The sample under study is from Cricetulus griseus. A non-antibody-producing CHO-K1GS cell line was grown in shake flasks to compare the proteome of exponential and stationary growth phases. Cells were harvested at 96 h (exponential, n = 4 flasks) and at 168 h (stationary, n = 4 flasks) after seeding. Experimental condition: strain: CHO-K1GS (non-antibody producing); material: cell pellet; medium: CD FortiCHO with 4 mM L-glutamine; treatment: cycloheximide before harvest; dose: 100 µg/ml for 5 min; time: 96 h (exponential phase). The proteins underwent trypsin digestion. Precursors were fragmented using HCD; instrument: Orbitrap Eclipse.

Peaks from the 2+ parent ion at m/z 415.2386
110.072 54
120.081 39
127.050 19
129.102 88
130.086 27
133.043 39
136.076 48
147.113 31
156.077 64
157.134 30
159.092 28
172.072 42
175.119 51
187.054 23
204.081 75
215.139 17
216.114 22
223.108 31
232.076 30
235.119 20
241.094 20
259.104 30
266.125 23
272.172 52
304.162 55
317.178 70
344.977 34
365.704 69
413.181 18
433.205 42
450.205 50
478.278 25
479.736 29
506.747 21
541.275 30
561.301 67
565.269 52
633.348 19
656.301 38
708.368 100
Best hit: VPHQLVH, fairly high, 90%
Chemical formula: C38H60N12O9
Calculated monoisotopic mass: 828.4606 Da
Matched intensity: 18%
Bonds covered: 3 of 6
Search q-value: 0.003
Species: Cricetulus griseus
Ion assignments:
156.077	y1 +H
633.348	y5
317.178	y5++
365.704	y6++ +P
478.278	y4-H2O
110.072	H immonium